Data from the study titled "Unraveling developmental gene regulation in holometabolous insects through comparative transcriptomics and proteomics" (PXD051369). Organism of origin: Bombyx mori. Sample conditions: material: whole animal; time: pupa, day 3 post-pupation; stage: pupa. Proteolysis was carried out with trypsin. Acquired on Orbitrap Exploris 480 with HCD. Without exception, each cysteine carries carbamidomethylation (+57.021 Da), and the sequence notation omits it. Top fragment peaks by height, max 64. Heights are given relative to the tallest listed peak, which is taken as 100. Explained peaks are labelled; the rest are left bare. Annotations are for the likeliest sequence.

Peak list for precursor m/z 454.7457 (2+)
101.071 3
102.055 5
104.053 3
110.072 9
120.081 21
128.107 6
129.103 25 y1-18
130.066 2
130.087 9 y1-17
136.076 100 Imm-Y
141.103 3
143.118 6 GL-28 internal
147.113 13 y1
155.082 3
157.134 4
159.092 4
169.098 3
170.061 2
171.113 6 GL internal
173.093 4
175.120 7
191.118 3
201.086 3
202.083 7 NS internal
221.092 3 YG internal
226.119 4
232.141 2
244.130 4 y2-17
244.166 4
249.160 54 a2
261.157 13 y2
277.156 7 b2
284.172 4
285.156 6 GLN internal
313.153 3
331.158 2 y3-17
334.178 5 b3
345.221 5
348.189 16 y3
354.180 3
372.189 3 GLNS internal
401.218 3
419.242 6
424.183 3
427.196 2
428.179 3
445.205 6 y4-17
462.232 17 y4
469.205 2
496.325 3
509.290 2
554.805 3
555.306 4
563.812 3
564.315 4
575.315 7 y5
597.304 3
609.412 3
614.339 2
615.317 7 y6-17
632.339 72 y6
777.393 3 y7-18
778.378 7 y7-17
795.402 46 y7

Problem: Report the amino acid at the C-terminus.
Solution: K (lysine).

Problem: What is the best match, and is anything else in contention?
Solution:
* IYGLNSNK (confident, 99%)

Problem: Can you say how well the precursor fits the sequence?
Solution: Theoretical m/z = 454.7454, thus error = +0.6 ppm.